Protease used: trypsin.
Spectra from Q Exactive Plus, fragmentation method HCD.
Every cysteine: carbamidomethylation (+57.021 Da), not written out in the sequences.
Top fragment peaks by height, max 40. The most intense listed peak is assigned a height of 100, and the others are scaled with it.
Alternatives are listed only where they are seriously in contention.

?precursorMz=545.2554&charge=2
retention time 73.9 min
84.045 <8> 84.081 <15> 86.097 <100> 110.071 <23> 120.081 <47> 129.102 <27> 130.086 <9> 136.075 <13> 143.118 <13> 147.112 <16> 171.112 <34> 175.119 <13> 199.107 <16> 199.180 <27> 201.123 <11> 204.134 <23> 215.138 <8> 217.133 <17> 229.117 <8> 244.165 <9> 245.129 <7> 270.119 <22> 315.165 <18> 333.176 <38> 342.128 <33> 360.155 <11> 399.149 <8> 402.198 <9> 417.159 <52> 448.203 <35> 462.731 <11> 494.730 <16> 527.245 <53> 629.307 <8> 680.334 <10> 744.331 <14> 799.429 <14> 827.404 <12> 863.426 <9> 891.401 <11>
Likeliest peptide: TPFDLVM[Oxidation]HGG (probable, 95%)
Elemental formula: C48H72N12O15S
Error: +0.2 ppm
Share of listed intensity explained: 46%
Cleavages seen: 5 of 9
Peptide ends: one end was not made by the enzyme
Interpreted peaks: 270.119 [y3], 629.307 [y6], 744.331 [y7], 891.401 [y8], 494.730 [y9++], 199.107 [b2], 680.334 [y7-CH4SO], 827.404 [y8-CH4SO], 462.731 [y9-CH4SO++], 171.112 [a2], 201.123 [int(DL-CO)], 217.133 [int(PF-CO)], 229.117 [int(DL)], 245.129 [int(PF)], 360.155 [int(PFD)], 86.097 [Imm-L/I], 110.071 [Imm-H], 120.081 [Imm-F]